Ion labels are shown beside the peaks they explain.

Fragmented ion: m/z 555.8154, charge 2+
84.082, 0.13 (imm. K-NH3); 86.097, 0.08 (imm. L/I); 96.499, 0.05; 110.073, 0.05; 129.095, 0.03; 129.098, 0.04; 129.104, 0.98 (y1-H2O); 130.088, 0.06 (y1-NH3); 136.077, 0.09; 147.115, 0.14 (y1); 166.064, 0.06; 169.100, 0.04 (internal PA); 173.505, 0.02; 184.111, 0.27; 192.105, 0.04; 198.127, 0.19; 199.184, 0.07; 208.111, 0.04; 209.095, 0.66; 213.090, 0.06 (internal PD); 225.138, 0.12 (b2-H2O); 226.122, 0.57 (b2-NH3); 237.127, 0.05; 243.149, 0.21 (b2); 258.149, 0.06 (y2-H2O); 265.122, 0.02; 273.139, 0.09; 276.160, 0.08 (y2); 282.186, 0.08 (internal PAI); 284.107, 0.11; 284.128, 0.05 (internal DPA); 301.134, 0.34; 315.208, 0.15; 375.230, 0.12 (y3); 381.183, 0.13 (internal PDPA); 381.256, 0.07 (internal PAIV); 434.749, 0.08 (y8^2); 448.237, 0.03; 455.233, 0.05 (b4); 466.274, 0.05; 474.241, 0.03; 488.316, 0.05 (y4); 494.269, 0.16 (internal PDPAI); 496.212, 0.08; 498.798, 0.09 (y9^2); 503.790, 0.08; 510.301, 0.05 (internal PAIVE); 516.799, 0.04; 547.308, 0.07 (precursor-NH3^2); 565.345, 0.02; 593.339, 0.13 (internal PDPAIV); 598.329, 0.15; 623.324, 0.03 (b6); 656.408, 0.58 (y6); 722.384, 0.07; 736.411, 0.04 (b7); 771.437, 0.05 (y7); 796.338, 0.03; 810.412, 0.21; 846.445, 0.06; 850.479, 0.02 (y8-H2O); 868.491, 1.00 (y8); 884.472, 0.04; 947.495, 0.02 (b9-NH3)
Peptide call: NKPDPAIVEK
Conf.: 0.99
PTMs: none; Theoretical neutral mass: 1109.6081 Da; Error: +7.4 ppm; Intensity explained: 62%; Bonds covered: 8 of 9; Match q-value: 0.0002; From protein: Ribonucleoside-diphosphate reductase small chain 1 (RNR2, P09938); Position in protein: 289-298; Neutral mass: 1109.616 Da; Stretches of unproven order: P5-A6

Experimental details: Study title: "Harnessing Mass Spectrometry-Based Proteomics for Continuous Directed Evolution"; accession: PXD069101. The biological source of the sample is Saccharomyces cerevisiae. Experimental condition: method: nano C18 LC, Orbitrap Fusion DDA, label-free. Proteins were subjected to digestion with trypsin. Fragmentation technique: HCD.